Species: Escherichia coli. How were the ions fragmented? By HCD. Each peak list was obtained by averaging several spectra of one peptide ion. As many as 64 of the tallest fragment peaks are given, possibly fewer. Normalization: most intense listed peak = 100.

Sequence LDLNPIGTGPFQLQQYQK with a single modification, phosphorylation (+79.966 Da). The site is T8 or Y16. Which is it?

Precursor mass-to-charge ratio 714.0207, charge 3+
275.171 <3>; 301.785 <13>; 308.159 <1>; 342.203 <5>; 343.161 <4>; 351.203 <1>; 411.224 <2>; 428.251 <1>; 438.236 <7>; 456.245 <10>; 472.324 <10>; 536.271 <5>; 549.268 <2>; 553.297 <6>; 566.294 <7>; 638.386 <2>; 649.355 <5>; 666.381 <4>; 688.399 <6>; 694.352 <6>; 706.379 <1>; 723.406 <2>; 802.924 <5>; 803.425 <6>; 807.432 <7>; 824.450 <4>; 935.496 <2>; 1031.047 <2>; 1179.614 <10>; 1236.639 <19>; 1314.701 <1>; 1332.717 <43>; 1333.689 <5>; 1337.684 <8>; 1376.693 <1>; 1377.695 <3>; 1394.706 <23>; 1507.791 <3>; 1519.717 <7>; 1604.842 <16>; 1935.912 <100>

Fits T8, not Y16: y4 at 566.294, y5 at 694.352 and y9 at 1179.614. Modification site T8, peptide LDLNPIGT[+79.9663]GPFQLQQYQK.

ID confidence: very high, 99%
Fragment annotation:
- y10, 1236.64
- b15-98, 1604.84
- b4, 456.25
- y9, 1179.61
- y3, 438.24
- y6, 807.43
- y4, 566.29
- b5, 553.30
- y5, 694.35
- b6-17, 649.36
- b5-17, 536.27
- b3, 342.20
- internal-DLN, 343.16
- b6, 666.38
- y2, 275.17
- y7, 935.50
- y4-17, 549.27
- b7, 723.41
- a6, 638.39
- y12-98, 1376.69
- b7-17, 706.38
- a4, 428.25